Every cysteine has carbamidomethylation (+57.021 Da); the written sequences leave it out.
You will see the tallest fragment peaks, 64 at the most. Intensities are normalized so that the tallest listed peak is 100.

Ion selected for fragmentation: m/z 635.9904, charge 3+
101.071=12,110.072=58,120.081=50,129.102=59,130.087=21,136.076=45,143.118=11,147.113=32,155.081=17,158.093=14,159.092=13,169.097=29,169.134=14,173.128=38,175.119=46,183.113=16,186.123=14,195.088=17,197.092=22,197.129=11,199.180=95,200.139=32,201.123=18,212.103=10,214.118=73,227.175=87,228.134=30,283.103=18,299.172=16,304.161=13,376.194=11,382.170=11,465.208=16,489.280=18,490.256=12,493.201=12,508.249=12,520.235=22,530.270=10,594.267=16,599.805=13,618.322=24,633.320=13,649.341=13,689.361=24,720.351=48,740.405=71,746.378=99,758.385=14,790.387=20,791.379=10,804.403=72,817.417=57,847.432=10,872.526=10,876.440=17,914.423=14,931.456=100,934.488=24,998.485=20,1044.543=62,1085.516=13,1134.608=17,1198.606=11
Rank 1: VNIN(-nh3)GGAVSLGHPIGM(ox)SGAR
ID confidence: 35%
Identified fragments: imm H 110.072, y(1)-NH3 158.093, y(1) 175.119, a(2) 186.123, b(2)-NH3 197.092, b(2) 214.118, internal GAV 228.134, internal N(-nh3)GGA 283.103, internal NIN(-nh3)G 382.170, y(6)-CH4SO 530.270, y(6) 594.267, y(12)(2+) 599.805, y(13)(2+) 649.341, y(8)-CH4SO 740.405, y(17)-CH4SO(2+) 758.385, y(17)(2+) 790.387, y(8) 804.403, y(10)-CH4SO 934.488, y(10) 998.485, y(12)-CH4SO 1134.608, y(12) 1198.606

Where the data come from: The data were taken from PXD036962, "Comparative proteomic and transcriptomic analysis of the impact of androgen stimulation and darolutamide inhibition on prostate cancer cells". This sample is of Homo sapiens origin. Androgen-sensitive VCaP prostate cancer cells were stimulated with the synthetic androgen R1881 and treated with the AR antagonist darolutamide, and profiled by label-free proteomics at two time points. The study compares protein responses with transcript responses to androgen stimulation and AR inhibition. Experimental condition: strain: VCaP; material: prostate cancer cell line. Protein cleavage by trypsin. The instrument was Q Exactive Plus, and the fragmentation method was HCD.